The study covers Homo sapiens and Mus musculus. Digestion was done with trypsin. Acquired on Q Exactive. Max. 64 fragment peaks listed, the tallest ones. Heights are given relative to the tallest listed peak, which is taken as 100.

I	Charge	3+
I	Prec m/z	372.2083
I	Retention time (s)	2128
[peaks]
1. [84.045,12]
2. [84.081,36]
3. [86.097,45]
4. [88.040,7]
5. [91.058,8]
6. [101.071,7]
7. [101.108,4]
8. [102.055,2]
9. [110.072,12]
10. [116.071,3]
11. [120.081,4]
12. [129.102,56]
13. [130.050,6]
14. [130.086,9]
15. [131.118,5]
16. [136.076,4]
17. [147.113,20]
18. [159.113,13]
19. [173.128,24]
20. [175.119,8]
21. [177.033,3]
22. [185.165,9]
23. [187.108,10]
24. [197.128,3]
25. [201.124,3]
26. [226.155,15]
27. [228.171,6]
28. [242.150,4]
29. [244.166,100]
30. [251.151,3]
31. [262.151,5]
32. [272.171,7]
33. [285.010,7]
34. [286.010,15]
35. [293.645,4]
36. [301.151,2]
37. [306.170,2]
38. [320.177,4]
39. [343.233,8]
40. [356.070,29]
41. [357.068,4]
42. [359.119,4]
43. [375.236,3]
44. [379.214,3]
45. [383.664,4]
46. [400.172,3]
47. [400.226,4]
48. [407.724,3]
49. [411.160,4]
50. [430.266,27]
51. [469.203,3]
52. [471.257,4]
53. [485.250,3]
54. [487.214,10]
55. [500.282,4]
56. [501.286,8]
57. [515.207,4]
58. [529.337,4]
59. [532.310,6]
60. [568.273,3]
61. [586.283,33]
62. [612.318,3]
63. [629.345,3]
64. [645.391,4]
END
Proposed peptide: VKGDADVSVPK
Chance of being right: 99%
Elemental formula: C48H83N13O17
Calculated mass: 1113.6030 Da
Precursor mass error: +0.1 ppm
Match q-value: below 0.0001
Taxon: Homo sapiens
Measured neutral mass: 1113.603 Da
Peak assignments:
y1	147.11
y2	244.17
y3	343.23
y4	430.27
y5	529.34
b2	228.17
b5	471.26
b6	586.28
b6^2	293.65
y1-H2O	129.10
y1-NH3	130.09
y2-H2O	226.16
b6-H2O	568.27
int(KGD)	301.15
int(GDAD)	359.12
imm. K-NH3	84.08
imm. D	88.04
imm. K	101.11